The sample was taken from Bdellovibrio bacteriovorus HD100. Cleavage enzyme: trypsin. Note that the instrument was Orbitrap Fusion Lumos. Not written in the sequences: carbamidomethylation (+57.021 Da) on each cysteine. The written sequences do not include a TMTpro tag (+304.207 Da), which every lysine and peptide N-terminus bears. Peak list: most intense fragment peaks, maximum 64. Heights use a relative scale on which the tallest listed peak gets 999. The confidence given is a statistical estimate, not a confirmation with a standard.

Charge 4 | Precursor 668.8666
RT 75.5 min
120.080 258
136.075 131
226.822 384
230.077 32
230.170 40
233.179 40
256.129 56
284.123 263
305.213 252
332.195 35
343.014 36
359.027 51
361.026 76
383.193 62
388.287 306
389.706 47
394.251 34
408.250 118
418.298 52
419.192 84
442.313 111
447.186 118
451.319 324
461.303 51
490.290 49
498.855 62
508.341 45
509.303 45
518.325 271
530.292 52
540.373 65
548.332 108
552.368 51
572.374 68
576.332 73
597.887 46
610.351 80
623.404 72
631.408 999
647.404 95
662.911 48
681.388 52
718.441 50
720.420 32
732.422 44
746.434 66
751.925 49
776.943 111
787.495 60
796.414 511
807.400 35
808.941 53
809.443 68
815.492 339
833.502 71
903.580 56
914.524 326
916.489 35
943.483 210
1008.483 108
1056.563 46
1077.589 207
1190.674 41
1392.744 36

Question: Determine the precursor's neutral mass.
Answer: 2671.437 Da, which is the difference m/z − 1.00728 multiplied by 4.

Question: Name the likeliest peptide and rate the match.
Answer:
1. FGTADFINDEDM[Oxidation]LKK (secure)

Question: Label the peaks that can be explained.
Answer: 120.080: immonium F; 305.213: whole tag; 442.313: y2^2; 451.319: y1; 498.855: y3^2; 509.303: b2; 540.373: y4-64^2; 572.374: y4^2; 610.351: b3; 681.388: b4; 751.925: y7^2; 776.943: y8-64^2; 796.414: b5; 808.941: y8^2; 809.443: y8^2 M+1; 943.483: b6; 1056.563: b7

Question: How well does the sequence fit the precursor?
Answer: m/z calculated: 668.8660. Resulting error: +0.9 ppm.

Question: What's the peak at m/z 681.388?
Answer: It is b4 at m/z 681.388: the first 4 residues (FGTA), charge 1+.

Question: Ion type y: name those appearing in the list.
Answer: y1, y2, y3, y4, y7 and y8.